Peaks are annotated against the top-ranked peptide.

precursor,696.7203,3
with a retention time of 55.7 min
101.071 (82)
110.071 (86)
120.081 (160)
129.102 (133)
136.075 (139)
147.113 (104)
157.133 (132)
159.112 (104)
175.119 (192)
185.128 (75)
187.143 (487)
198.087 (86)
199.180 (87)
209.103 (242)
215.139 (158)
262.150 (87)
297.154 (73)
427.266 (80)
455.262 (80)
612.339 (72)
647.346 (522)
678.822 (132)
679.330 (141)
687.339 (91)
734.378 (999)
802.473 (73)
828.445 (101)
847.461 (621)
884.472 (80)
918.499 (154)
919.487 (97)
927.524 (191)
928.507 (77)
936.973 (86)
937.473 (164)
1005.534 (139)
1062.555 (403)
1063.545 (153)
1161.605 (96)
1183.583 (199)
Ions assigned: y1 +R (175.119); y2 +S (262.150); y6 (647.346); y7 +S (734.378); y8 +I (847.461); y9 +A (918.499); y10 +S (1005.534); y11 +G (1062.555); b2 +LA (185.128); b3 +K[GG] (427.266); b8 (927.524); b8-H2O++ (455.262); b12-H2O++ (612.339); a2 (157.133); TI-CO internal (187.143); TI internal (215.139); imm(Q) (101.071)
Sequence: LAK[GG]QSVSVVGSAISGNTISR - 99%
Modifications: a diglycine remnant of ubiquitin on K3
Elemental formula: C87H154N28O31
Calculated mass: 2087.1335 Da
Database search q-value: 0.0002
Precursor neutral mass: 2087.139 Da

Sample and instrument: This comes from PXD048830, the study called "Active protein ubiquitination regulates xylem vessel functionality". Derived from Arabidopsis thaliana. The sample: material: seedling; treatment: dexamethasone (DEX); dose: 10 uM; time: 6 h; medium: Murashige and Skoog medium; extract: ubiquitin remnant (K-ε-GG) peptide immunoprecipitation. The proteins underwent trypsin digestion. Precursors were fragmented using HCD; instrument: Q Exactive Plus.